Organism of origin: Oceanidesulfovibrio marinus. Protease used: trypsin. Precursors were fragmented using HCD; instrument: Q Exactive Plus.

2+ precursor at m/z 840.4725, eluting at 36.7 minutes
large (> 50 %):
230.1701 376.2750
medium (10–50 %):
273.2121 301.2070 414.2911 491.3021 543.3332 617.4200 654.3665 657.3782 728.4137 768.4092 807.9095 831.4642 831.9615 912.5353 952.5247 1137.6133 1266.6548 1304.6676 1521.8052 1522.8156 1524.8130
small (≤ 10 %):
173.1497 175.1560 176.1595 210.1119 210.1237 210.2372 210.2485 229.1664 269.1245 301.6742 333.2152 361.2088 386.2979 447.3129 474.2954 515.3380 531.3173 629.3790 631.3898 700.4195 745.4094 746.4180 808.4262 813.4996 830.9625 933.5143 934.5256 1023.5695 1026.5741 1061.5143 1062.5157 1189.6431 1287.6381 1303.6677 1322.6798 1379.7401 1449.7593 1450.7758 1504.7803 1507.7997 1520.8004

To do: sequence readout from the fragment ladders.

The precursor appears at m/z 840.4725 with charge 2+; its neutral mass is 1678.930 Da.

y ions read from the C-terminal end; the starting point is water plus a proton (19.018):
y1 376.2750: +357.2572 = K(+229.16)
y2 491.3021: +115.0271 = D
y3 654.3665: +163.0644 = Y
y4 768.4092: +114.0427 = N
y6 952.5247: +184.1155 = perhaps A + L/I (order unknown)
y7 1023.5695: +71.0448 = A
y8 1137.6133: +114.0438 = N
y9 1266.6548: +129.0415 = E
y10 1379.7401: +113.0853 = L/I
Going from the last y ion to the whole peptide (MH+): 300.20 = A with the terminal +229.16

For the b series, read from the N-terminus and start from a proton (1.007):
b1 301.2070: +300.1997 = A with the terminal +229.16
b2 414.2911: +113.0841 = L/I
b3 543.3332: +129.0421 = E
b4 657.3782: +114.0450 = N
b5 728.4137: +71.0355 = A
b7 912.5353: +184.1216 = perhaps A + L/I (order unknown)
b8 1026.5741: +114.0388 = N
b9 1189.6431: +163.0690 = Y
b10 1304.6676: +115.0245 = D
Remainder from the last b ion to MH+ minus water: 357.26 = K(+229.16)

Partial sequence: (+229.16)-ALENA<184.1216>NYDK(+229.16). I and L are not distinguished.

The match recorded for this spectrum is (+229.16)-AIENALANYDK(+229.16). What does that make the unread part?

The gap of 184.1216 is LA, calculated 184.121.
The whole peptide comes to 1678.930 Da, against 1678.930 measured.

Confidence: 0.99
Fragment annotation: 376.2750 (y1) | 230.1701 (whole tag) | 301.2070 (b1) | 831.9615 (precursor-NH3++) | 414.2911 (b2) | 1304.6676 (b10) | 543.3332 (b3) | 728.4137 (b5) | 768.4092 (y4) | 657.3782 (b4) | 831.4642 (precursor-H2O++) | 912.5353 (b7) | 1266.6548 (y9) | 1137.6133 (y8) | 491.3021 (y2) | 654.3665 (y3) | 952.5247 (y6) | 273.2121 (a1) | 1023.5695 (y7) | 1026.5741 (b8) | 1379.7401 (y10) | 934.5256 (y6-H2O) | 700.4195 (a5) | 386.2979 (a2) | 1189.6431 (b9) | 1287.6381 (b10-NH3) | 515.3380 (a3) | 629.3790 (a4)